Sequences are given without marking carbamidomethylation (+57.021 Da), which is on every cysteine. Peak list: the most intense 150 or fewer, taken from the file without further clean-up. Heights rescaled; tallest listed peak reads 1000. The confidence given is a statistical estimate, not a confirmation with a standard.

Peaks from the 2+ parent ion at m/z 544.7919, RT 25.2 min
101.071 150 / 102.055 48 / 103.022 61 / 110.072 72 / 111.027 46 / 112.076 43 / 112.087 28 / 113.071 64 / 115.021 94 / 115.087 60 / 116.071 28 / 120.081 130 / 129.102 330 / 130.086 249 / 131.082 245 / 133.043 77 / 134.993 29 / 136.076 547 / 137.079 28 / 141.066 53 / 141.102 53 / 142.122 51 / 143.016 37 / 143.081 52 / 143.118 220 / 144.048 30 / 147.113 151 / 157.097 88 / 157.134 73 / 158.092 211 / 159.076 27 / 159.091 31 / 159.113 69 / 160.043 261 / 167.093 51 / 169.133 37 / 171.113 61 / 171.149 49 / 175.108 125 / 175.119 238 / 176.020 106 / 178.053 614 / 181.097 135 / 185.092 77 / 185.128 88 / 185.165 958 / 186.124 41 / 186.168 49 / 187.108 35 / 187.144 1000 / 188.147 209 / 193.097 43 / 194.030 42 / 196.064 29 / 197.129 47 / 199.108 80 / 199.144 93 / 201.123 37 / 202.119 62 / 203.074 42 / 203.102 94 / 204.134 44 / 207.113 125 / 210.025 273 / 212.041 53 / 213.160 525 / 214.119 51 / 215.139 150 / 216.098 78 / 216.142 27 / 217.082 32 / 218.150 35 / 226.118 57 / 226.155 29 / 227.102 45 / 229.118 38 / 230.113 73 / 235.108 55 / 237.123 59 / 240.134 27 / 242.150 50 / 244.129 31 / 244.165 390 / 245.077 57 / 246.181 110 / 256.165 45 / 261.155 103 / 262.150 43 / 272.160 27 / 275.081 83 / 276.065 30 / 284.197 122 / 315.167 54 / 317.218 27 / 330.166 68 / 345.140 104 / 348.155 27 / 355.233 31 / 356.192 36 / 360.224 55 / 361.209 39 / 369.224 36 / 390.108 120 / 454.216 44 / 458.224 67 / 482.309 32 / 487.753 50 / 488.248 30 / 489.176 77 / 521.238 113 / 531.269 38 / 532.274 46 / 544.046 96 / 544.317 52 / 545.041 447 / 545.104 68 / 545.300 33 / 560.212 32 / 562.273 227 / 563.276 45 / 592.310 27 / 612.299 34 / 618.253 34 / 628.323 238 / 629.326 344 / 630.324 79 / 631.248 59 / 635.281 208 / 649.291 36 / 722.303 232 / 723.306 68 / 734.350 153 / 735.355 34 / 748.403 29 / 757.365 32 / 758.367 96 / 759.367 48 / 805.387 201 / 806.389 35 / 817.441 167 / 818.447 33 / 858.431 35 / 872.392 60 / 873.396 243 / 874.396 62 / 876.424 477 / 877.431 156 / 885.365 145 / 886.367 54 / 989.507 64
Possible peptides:
#1 VLAAVNCDVK	near certain, 99%
Formula: C46H81N13O15S
Mass error: -0.3 ppm
Intensity explained: 27%
Observed mass: 1087.569 Da
Matched peaks: 129.102 y1-H2O, 130.086 y1-NH3, 133.043 C(cam) immonium, 147.113 y1, 185.165 a2, 186.168 a2 M+1, 213.160 b2, 242.150 int(AAV), 246.181 y2, 256.165 int(LAA), 284.197 b3, 355.233 b4, 356.192 int(AAVN), 361.209 y3, 390.108 int(NCD), 489.176 int(VNCD), 521.238 y4, 618.253 y5-NH3, 635.281 y5, 734.350 y6, 735.355 y6 M+1, 805.387 y7, 806.389 y7 M+1, 876.424 y8, 877.431 y8 M+1, 989.507 y9
Likely co-fragmented peptide: TIDEPPCVR (2+), giving 175.119 y1, 215.139 b2, 330.166 b3, 531.269 y4, 628.323 y5, 757.365 y6, 872.392 y7

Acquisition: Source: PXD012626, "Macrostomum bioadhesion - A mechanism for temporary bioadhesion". The sample derives from Macrostomum lignano. Experimental condition: strain: DV1; material: adhesive footprints. The proteins underwent trypsin digestion. Fragmentation by HCD; spectra measured on Q Exactive.